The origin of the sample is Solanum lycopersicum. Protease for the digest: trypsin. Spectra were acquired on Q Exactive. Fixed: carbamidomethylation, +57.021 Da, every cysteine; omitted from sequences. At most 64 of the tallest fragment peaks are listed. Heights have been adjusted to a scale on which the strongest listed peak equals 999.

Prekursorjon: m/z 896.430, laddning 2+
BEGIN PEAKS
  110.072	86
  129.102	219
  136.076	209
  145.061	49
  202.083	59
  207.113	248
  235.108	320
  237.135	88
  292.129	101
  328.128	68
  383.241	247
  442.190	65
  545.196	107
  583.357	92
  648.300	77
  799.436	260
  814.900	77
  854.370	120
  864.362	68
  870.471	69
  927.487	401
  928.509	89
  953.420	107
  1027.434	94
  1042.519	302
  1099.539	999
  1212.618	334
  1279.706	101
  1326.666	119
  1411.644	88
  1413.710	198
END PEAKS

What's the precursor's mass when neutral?
Multiplying (m/z − 1.00728) by 2 gives a neutral mass of 1790.845 Da.

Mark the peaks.
ion	m/z
y3	383.241
y5	583.357
y7	799.436
y8	870.471
y9	927.487
y10	1042.519
y11	1099.539
y12	1212.618
y13	1326.666
y14	1413.710
y17(2+)	814.900
b2	235.108
b3	292.129
y1-18	129.102
a2	207.113
int(GS)	145.061
int(SN)	202.083
int(HV)	237.135
H immonium	110.072
Y immonium	136.076

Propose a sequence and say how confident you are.
YAGSSNLGDGASESLHVK
Probability: 0.99

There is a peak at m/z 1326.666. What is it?
That's y13 at m/z 1326.666, in other words the last 13 residues (NLGDGASESLHVK), charge 1+.